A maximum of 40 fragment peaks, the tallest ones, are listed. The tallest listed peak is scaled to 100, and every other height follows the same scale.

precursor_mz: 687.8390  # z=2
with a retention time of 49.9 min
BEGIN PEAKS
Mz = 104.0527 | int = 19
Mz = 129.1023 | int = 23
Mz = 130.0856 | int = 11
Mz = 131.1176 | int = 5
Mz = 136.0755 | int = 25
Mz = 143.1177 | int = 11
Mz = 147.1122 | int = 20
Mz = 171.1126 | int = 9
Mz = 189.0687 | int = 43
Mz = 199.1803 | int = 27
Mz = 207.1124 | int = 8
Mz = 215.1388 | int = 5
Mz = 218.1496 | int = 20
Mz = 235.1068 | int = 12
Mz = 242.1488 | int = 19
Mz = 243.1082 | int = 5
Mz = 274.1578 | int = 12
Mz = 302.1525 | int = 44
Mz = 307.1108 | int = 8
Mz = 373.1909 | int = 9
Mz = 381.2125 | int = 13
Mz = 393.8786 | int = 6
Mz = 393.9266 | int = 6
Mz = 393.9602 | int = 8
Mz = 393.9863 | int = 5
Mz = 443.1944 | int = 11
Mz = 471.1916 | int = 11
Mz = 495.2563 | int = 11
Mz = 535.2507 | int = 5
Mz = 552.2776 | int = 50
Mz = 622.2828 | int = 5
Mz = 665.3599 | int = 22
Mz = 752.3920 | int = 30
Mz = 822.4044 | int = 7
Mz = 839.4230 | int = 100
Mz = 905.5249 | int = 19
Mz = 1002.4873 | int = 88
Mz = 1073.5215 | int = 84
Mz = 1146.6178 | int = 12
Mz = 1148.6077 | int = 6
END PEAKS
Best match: MGIAYSSIGNYAK [99%]
Modifications: none
Protein match: Putative heat shock protein 70 (Hsp70)-interacting protein (A0A3Q0KH17)
Location: 157-169
Taxon: Schistosoma mansoni
Measured neutral mass: 1373.663 Da
Order not shown by the fragments: M1-G2
Peak assignments:
BEGIN PEAKS
Mz = 104.0527 | int = 19 | ion = immonium M
Mz = 129.1023 | int = 23 | ion = y1-H2O
Mz = 130.0856 | int = 11 | ion = y1-NH3
Mz = 131.1176 | int = 5 | ion = n/a
Mz = 136.0755 | int = 25 | ion = immonium Y
Mz = 143.1177 | int = 11 | ion = GI-CO internal
Mz = 147.1122 | int = 20 | ion = y1
Mz = 171.1126 | int = 9 | ion = GI internal
Mz = 189.0687 | int = 43 | ion = b2
Mz = 199.1803 | int = 27 | ion = n/a
Mz = 207.1124 | int = 8 | ion = AY-CO internal
Mz = 215.1388 | int = 5 | ion = n/a
Mz = 218.1496 | int = 20 | ion = y2
Mz = 235.1068 | int = 12 | ion = AY internal
Mz = 242.1488 | int = 19 | ion = GIA internal
Mz = 243.1082 | int = 5 | ion = n/a
Mz = 274.1578 | int = 12 | ion = a3
Mz = 302.1525 | int = 44 | ion = b3
Mz = 307.1108 | int = 8 | ion = n/a
Mz = 373.1909 | int = 9 | ion = b4
Mz = 381.2125 | int = 13 | ion = y3
Mz = 393.8786 | int = 6 | ion = n/a
Mz = 393.9266 | int = 6 | ion = n/a
Mz = 393.9602 | int = 8 | ion = n/a
Mz = 393.9863 | int = 5 | ion = n/a
Mz = 443.1944 | int = 11 | ion = n/a
Mz = 471.1916 | int = 11 | ion = n/a
Mz = 495.2563 | int = 11 | ion = y4
Mz = 535.2507 | int = 5 | ion = y5-NH3
Mz = 552.2776 | int = 50 | ion = y5
Mz = 622.2828 | int = 5 | ion = n/a
Mz = 665.3599 | int = 22 | ion = y6
Mz = 752.3920 | int = 30 | ion = y7
Mz = 822.4044 | int = 7 | ion = y8-NH3
Mz = 839.4230 | int = 100 | ion = y8
Mz = 905.5249 | int = 19 | ion = n/a
Mz = 1002.4873 | int = 88 | ion = y9
Mz = 1073.5215 | int = 84 | ion = y10
Mz = 1146.6178 | int = 12 | ion = n/a
Mz = 1148.6077 | int = 6 | ion = n/a
END PEAKS

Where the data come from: Sample source (organism): Schistosoma mansoni. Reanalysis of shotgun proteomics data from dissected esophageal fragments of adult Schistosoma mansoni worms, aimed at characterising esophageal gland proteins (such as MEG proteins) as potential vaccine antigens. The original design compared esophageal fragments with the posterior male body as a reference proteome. The sample: material: esophageal fragment of adult worm; time: adult, 45 days after mouse infection. Cleaved with trypsin. Mass spectrometer used: Q Exactive HF.